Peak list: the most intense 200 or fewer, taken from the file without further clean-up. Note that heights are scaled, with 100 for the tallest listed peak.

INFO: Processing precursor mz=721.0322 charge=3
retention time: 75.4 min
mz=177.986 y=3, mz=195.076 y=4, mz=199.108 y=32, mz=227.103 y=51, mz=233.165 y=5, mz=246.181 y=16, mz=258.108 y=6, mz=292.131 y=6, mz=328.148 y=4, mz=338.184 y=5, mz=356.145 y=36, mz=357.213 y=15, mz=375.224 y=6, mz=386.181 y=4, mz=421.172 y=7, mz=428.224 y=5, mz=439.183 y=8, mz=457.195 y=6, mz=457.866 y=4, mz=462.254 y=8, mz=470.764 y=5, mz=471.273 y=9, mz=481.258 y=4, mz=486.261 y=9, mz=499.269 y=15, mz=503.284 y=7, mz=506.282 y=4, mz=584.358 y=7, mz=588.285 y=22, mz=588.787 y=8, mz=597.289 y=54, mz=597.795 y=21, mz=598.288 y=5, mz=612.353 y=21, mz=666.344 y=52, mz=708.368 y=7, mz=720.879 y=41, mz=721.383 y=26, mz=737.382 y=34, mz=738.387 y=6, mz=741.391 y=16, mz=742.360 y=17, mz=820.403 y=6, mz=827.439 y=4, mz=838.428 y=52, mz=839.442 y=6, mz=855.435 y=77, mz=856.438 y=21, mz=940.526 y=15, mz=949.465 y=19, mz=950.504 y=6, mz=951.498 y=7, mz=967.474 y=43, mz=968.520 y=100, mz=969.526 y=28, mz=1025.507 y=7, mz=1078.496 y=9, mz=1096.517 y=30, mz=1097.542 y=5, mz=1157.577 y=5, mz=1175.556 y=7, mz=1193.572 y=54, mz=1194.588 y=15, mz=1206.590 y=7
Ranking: {"IFTHIENLPEETAYQEVK": "99%"}
PTMs: none; Chemical formula: C98H149N23O32; Matched intensity: 83%; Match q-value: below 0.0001; Observed mass: 2160.075 Da
Annotated peaks:
ion	m/z
b8	968.520
b7	855.435
y10	1193.572
y10^2+	597.289
y5	666.344
y7	838.428
int(PE)	227.103
y8	967.474
int(PEE)	356.145
y6	737.382
int(PE-CO)	199.108
y9	1096.517
b8 iso1	969.526
y10-H2O^2+	588.285
y10^2+ iso1	597.795
b5	612.353
b7 iso1	856.438
y8-H2O	949.465
b6	741.391
y2	246.181
y3-H2O	357.213
b4	499.269
a8	940.526
y9-H2O	1078.496
y4-NH3	486.261
a4	471.273
y10-H2O^2+ iso1	588.787
a5	584.358
y10-H2O	1175.556
y4	503.284
int(YQE)	421.172
b8-NH3	951.498
b8-H2O	950.504
int(PEET)	457.195
y3	375.224
y6 iso1	738.387
int(YQ)	292.131
int(QE)	258.108
b7^2+	428.224
a2	233.165
b4-H2O	481.258
a7	827.439
int(FTH)	386.181

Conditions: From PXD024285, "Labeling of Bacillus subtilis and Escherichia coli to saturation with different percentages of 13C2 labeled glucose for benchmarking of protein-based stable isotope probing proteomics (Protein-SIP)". The study covers Escherichia coli and Bacillus subtilis subsp. subtilis 6051-HGW. Benchmark for protein-based stable isotope probing: Escherichia coli and Bacillus subtilis pure cultures were grown to saturation labeling with glucose in which 0 to 10% was replaced by single-carbon labeled 13C2 glucose (eight levels, triplicate cultures). Proteomes were measured to test algorithms estimating 13C content of peptides. Sample details: strain: ATCC 6051; material: cells; medium: Bacillus minimal medium with glucose; treatment: glucose-2-13C labeling; dose: 0% 13C2 glucose (natural abundance). For digestion, trypsin was used. Spectra from Q Exactive Plus, fragmentation method HCD.